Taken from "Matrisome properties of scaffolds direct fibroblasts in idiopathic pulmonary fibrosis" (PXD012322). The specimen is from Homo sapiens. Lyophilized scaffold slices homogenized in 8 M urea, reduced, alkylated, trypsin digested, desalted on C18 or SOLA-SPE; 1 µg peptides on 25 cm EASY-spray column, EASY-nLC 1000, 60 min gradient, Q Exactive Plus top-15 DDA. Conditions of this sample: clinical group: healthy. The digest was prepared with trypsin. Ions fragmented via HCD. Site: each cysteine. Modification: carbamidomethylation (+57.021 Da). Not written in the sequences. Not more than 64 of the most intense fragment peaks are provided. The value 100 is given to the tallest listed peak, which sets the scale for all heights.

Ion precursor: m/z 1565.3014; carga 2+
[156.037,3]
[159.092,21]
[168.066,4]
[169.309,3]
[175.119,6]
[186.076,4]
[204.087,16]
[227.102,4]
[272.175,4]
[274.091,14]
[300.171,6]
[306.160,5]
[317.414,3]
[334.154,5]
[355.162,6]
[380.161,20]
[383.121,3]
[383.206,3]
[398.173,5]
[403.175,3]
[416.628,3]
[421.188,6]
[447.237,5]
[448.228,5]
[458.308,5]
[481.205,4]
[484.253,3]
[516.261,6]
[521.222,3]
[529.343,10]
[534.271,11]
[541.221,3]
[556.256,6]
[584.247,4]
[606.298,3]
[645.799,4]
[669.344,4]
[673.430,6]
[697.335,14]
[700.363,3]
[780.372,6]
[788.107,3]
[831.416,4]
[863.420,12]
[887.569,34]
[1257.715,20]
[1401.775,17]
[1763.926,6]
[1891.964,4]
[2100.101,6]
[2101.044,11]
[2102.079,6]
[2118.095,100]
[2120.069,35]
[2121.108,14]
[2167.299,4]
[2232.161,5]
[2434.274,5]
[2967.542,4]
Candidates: none found